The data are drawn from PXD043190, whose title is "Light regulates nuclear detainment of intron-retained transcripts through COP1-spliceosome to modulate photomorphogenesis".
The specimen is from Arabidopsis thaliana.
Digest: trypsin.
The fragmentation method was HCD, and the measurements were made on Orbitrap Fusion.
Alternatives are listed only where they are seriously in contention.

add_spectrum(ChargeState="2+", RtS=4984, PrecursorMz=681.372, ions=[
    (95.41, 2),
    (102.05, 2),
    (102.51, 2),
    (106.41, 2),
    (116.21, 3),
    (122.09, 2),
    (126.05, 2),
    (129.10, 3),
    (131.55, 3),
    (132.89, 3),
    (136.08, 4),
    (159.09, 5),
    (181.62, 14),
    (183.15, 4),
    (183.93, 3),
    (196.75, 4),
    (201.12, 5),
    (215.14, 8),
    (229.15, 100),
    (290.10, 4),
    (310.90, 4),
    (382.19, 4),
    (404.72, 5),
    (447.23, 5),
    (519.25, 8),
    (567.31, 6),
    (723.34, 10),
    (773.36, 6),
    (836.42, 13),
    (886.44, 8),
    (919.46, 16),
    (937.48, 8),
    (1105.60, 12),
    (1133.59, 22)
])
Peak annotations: y2 +PL = 229.15, b3 +LMH = 382.19, b4 +H = 519.25, b6 +GF = 723.34, b7 +I = 836.42, b8 +T = 937.48, b10 +PV = 1133.59, b10++ = 567.31, b8-H2O = 919.46, a10 = 1105.60, internal IT = 215.14
Proposed sequence: LMHHGFITPVPL (prob. 99%)
Modified residues: none
Intensity explained: 68%
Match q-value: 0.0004
Precursor neutral mass: 1360.729 Da
Termini: one end was not made by the enzyme